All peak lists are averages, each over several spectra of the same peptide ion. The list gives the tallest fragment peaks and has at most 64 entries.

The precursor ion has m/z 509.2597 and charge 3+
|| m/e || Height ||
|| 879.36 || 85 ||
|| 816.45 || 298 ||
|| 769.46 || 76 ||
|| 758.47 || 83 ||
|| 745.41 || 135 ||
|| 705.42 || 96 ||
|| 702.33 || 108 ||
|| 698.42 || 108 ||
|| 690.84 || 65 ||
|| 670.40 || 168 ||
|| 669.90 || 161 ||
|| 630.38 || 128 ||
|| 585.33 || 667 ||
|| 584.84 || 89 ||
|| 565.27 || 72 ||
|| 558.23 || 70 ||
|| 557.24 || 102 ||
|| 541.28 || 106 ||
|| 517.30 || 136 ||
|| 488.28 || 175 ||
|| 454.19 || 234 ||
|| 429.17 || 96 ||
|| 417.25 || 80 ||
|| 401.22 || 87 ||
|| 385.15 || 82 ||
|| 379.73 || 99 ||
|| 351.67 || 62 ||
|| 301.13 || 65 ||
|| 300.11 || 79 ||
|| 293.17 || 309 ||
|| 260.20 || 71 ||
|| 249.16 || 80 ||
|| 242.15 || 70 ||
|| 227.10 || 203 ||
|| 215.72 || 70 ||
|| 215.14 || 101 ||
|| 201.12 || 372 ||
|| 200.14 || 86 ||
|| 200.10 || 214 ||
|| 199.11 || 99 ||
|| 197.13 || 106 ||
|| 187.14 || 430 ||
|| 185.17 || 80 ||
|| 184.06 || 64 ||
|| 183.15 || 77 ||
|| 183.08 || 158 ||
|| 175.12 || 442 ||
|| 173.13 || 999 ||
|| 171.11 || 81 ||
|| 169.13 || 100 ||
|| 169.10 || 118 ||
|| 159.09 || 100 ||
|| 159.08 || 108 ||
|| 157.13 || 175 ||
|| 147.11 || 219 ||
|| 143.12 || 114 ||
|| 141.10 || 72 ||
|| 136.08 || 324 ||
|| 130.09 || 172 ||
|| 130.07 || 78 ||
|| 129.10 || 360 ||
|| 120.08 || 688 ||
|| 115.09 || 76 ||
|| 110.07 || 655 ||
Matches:
#1 AQPEW(ox)EALPAIER - strong, 90%
#2 AQP(ox)EWEALPAIER - very weak, 10%
Species: Escherichia coli
Stretches of unproven order: A1-Q2, P3-E6, I11-E12
Interpreted peaks for the leading candidate:
ion	m/z
imm(W)	159.09
y1	175.12
b2-NH3	183.08
b2	200.10
y5^2	293.17
y3	417.25
internal-PEW(ox)	429.17
y4	488.28
internal-QPEW(ox)	557.24
internal-PEW(ox)E	558.23
y5	585.33
y6	698.42
y7	769.46

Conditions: Sample organism: Escherichia coli. Spectra were acquired by HCD fragmentation.